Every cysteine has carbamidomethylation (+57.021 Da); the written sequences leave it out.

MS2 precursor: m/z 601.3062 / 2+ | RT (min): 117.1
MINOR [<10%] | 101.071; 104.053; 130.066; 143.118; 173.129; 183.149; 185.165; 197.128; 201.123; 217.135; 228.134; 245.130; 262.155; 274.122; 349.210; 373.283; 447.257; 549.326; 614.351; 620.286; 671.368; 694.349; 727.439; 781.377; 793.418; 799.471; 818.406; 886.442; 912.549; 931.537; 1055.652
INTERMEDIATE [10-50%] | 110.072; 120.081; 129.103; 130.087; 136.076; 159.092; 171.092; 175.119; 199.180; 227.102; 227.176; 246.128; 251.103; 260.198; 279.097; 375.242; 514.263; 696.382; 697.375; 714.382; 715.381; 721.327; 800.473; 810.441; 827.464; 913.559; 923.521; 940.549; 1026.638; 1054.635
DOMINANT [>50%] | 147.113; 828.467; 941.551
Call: DYLNFTVTTK (0.99)
Chemical formula: C55H84N12O18 | Monoisotopic mass: 1200.6027 Da | Cleavages seen: 5 of 9 | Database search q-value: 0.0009 | Organism: Gallus gallus | Measured neutral mass: 1200.598 Da | Order taken from the database: D1-Y2, N4-F5, T6-V7
What each peak is: 147.11: y1; 251.10: a2; 136.08: Y immonium; 129.10: y1-H2O; 130.09: y1-NH3; 120.08: F immonium; 810.44: y7; 279.10: b2; 923.52: y8; 349.21: y3; 793.42: y7-NH3; 549.33: y5

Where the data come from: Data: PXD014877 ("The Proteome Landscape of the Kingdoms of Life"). Sample details: organism: Gallus gallus; fraction: high-pH fraction 7. The proteins were cleaved with trypsin. Spectra were recorded on Q Exactive using HCD fragmentation.